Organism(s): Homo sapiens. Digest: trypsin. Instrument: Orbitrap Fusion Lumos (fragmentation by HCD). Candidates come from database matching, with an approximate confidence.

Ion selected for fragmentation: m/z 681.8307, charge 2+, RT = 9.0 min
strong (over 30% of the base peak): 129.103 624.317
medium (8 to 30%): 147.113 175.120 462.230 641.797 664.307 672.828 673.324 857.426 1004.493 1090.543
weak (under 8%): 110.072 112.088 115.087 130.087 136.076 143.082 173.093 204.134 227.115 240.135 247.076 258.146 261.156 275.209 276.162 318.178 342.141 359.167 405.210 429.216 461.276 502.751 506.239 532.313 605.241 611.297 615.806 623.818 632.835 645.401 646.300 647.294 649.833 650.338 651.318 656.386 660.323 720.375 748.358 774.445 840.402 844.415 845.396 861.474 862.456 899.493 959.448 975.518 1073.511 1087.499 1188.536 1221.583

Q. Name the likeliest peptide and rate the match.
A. DSRFPNQNQTR
Posterior probability: 0.99
Alternative assignments: none in contention

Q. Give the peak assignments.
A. 624.317 -> y10++; 673.324 -> precursor-NH3++; 857.426 -> y7+; 175.120 -> y1+; 672.828 -> precursor-H2O++; 1004.493 -> y8+; 359.167 -> b3+; 342.141 -> b3-NH3+; 506.239 -> b4+; 502.751 -> y8++; 845.396 -> b7+; 959.448 -> b8+; 429.216 -> y7++; 615.806 -> y10-NH3++; 112.088 -> imm R-NH3; 1087.499 -> b9+; 840.402 -> y7-NH3+; 1188.536 -> b10+

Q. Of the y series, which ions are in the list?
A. y1, y7, y8 and y10.

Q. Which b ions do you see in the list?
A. b3, b4, b7, b8, b9 and b10.